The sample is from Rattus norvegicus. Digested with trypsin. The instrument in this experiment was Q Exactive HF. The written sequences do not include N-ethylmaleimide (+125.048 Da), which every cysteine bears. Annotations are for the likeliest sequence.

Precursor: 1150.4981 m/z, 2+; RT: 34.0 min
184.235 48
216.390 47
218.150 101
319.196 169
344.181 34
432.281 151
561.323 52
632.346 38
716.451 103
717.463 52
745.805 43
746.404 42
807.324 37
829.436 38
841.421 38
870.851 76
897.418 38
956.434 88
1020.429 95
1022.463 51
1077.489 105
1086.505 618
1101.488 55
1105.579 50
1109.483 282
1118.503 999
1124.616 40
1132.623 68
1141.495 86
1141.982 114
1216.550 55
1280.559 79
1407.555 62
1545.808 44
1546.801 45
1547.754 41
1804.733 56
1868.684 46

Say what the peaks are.
  218.15 y2+
  319.20 y3+
  432.28 y4+
  561.32 y5+
  746.40 y7+
  1280.56 y11+
  897.42 y15++
  1020.43 b8+
  1407.56 b11+
  829.44 y8-CH4SO+
  956.43 b8-CH4SO+
  1118.50 parent-CH4SO++
  1141.50 parent-H2O++
  1141.98 parent-NH3++
  344.18 internal-ELT

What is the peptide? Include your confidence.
{"EM(+15.99)TERLEDEEEM(+15.99)NAELTAK": "99%"}

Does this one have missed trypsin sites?
1 in total, after R5.

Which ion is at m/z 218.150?
m/z: 218.150 | Ion: y2+ | Description: the last 2 residues (AK), charge 1+

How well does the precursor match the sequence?
Calculation gives m/z 1150.4989, hence an error of -0.7 ppm.